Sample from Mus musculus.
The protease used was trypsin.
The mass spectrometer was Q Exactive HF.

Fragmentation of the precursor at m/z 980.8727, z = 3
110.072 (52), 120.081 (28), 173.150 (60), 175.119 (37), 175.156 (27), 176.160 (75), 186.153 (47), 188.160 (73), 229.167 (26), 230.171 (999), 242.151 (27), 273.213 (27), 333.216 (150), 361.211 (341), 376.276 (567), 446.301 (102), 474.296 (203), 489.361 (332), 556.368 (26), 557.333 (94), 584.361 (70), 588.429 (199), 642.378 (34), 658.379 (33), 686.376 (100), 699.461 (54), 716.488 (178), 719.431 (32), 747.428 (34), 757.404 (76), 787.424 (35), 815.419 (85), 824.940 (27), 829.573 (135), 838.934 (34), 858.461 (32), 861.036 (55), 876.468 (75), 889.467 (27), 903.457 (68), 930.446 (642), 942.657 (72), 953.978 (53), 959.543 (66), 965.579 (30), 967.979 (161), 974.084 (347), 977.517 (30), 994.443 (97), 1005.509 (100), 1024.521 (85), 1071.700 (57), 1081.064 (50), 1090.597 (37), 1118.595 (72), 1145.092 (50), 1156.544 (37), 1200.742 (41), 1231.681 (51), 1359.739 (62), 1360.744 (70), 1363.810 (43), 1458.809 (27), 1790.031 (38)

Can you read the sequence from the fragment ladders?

The precursor ion at m/z 980.8727 carries charge 3+, so its neutral mass is 2939.596 Da.

y-ion ladder, read starting at the C-terminus, from H2O plus a proton (19.018):
y1 376.276: +357.258 = K(+229.16)
y2 489.361: +113.085 = L/I
y3 588.429: +99.068 = V
y4 716.488: +128.059 = Q
y5 829.573: +113.085 = L/I
y6 942.657: +113.084 = L/I
y7 1071.700: +129.043 = E
y8 1200.742: +129.042 = E
y9 1363.810: +163.068 = Y
What is left from the last y ion to MH+: 1576.79 = an unread stretch

The b ladder begins at 1.007 (a proton) and is read from the N-terminus:
b1 361.211: +360.204 = M with the terminal +229.16
b2 474.296: +113.085 = L/I
b? 994.443: +520.147 = an unread stretch

Given the precursor mass, the b ion at 994.443 and the y ion at 1363.810 break bonds that are 583.36 apart: an unread stretch

From these steps alone: [TMT6plex]-ML<gap 520.147><gap 583.36>YEELLQVLK[TMT6plex]. L stands for leucine or isoleucine, which have the same mass.

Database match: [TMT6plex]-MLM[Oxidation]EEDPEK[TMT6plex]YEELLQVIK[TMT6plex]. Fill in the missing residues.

- M[Oxidation]EED: calculated 520.148, observed 520.147
- PEK[TMT6plex]: calculated 583.353, observed 583.36
Total: 2939.584 Da calculated, 2939.596 Da from the precursor.

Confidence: 99%
Assignments: y1 at 376.28 | y2 at 489.36 | y3 at 588.43 | y4 at 716.49 | y5 at 829.57 | y6 at 942.66 | y7 at 1071.70 | y8 at 1200.74 | y9 at 1363.81 | y10²⁺ at 861.04 | y12²⁺ at 974.08 | b1 at 361.21 | b2 at 474.30 | b6 at 994.44 | y4-NH3 at 699.46 | y12-NH3²⁺ at 965.58 | b3-CH4SO at 557.33 | b4-CH4SO at 686.38 | b5-CH4SO at 815.42 | b6-CH4SO at 930.45 | b8-CH4SO at 1156.54 | a1 at 333.22 | a2 at 446.30 | precursor-CH4SO³⁺ at 959.54 | int. LQ at 242.15 | int. PEK[TMT6plex] at 584.36 | int. PEK[TMT6plex]Y at 747.43 | int. PEK[TMT6plex]YE at 876.47 | int. PEK[TMT6plex]YEE at 1005.51 | whole tag at 230.17